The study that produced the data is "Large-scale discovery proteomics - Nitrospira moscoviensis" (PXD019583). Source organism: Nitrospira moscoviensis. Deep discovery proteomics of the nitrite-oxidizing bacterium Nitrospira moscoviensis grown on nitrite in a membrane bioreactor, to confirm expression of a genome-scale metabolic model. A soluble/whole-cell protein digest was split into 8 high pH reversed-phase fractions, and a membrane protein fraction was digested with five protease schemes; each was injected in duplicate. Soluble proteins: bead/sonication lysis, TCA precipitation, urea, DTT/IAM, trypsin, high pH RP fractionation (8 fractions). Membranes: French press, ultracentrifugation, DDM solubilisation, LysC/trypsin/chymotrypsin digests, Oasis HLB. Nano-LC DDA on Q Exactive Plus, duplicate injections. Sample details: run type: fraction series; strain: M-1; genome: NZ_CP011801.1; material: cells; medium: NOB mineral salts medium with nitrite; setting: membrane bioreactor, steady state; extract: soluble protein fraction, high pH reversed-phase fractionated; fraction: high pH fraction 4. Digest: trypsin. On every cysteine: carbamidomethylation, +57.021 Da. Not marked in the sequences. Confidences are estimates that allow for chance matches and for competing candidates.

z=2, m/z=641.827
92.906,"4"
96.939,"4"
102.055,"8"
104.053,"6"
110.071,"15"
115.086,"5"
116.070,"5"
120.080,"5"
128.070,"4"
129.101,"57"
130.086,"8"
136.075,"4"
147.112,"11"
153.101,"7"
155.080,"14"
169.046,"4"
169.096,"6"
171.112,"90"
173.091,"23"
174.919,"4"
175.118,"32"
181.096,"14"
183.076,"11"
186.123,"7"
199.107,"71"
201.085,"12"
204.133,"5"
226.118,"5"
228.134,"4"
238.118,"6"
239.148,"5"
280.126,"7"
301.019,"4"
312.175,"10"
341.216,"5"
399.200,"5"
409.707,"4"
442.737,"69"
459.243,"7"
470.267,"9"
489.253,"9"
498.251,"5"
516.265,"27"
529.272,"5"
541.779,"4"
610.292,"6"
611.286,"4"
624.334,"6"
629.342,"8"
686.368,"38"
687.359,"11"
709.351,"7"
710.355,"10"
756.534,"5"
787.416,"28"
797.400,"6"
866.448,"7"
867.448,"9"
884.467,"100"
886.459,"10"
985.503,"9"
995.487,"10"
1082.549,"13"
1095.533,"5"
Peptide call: EAPTPTGLGFHR
Estimated probability: 99%
PTMs: none | Molecular formula: C57H87N17O17 | Calculated mass: 1281.6466 Da | Backbone bonds with an ion: 9 of 11 | Order taken from the database: E1-A2, P3-T4
Ion assignments: {"y1": 175.118, "y2": 312.175, "y3": 459.243, "y4": 516.265, "y5": 629.342, "y6": 686.368, "y7": 787.416, "y8": 884.467, "y8 2+": 442.737, "b2": 201.085, "y4-H2O": 498.251, "y8-NH3": 867.448, "b2-H2O": 183.076, "b3-H2O": 280.126, "a1": 102.055, "a2": 173.091, "int AP": 169.096, "int GL": 171.112, "int PT-H2O": 181.096, "int PT": 199.107, "int GLG": 228.134, "imm(H)": 110.071, "imm(F)": 120.080}